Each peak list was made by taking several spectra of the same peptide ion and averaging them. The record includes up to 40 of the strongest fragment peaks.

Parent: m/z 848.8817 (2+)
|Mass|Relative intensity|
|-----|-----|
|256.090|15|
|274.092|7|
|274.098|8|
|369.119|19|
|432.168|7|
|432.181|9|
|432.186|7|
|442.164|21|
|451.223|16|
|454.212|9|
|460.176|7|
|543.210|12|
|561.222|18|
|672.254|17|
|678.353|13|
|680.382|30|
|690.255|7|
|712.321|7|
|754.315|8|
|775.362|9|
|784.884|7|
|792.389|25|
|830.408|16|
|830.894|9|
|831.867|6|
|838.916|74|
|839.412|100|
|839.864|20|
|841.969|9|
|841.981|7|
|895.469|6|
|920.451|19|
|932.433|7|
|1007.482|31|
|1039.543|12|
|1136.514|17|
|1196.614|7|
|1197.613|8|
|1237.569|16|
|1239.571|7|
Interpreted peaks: y3 at 451.223; y5 at 678.353; y6 at 792.389; y7 at 920.451; y8 at 1007.482; y9 at 1136.514; y10 at 1237.569; y11++ at 712.321; b3 at 274.098; b4 at 460.176; b5 at 561.222; b6 at 690.255; y6-NH3 at 775.362; b3-H2O at 256.090; b4-H2O at 442.164; b5-H2O at 543.210; b6-H2O at 672.254; a4 at 432.181; precursor-H2O++ at 839.864
Possible sequences:
* (ac)-GSSWTESQNNLFER [almost certain]
Mods: acetylation on the N-terminus
Molecular formula: C72H105N21O27
Calculated monoisotopic mass: 1695.7489 Da
Share of listed intensity explained: 44%

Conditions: The sample was taken from Zea mays. Ion dissociation was performed by CID.